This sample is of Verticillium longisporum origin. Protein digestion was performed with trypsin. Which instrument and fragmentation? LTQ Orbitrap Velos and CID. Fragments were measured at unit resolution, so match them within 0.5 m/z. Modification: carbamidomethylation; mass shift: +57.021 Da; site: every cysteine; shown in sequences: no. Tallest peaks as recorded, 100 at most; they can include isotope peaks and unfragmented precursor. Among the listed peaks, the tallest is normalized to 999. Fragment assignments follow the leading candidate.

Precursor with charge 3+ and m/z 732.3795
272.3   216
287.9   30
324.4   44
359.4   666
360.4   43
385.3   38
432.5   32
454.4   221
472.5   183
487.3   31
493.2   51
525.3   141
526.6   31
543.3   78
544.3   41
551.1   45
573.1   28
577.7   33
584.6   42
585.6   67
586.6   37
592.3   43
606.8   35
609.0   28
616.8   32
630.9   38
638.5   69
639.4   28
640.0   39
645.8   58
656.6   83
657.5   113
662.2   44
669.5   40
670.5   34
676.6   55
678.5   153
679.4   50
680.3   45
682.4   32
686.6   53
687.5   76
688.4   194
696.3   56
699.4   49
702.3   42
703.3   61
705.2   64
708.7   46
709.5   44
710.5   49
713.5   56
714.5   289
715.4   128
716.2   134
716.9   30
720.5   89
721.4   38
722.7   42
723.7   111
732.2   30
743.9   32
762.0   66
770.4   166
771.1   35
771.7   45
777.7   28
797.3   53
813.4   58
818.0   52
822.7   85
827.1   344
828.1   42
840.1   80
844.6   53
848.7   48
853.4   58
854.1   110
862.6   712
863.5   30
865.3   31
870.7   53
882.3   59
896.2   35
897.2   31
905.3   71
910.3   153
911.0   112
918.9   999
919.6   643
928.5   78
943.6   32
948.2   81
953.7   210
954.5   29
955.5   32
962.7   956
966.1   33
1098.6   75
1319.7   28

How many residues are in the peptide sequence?
The peptide has 21 residues.

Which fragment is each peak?
y2 272.3
y3 359.4
y4 472.5
y6 656.6
y17(2+) 848.7
b8 928.5
b10 1098.6
b13(2+) 678.5
b15(2+) 770.4
b16(2+) 827.1
b17(2+) 862.6
b18(2+) 918.9
b19(2+) 962.7
y4-18 454.4
y5-18 525.3
y8-18 822.7
b18-18(2+) 910.3
b19-18(2+) 953.7
y3 isotope 360.4

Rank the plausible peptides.
DMRPENQGAVADAIALALSPR [0.99]

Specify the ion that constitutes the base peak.
mz=918.9; ion=b18(2+); description=the first 18 residues (DMRPENQGAVADAIALAL), charge 2+

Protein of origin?
FAD-binding PCMH-type domain-containing protein (BN1708_000877, A0A0G4M7W0), residues 1338 to 1358 (not unique: other genes encoding it, 4).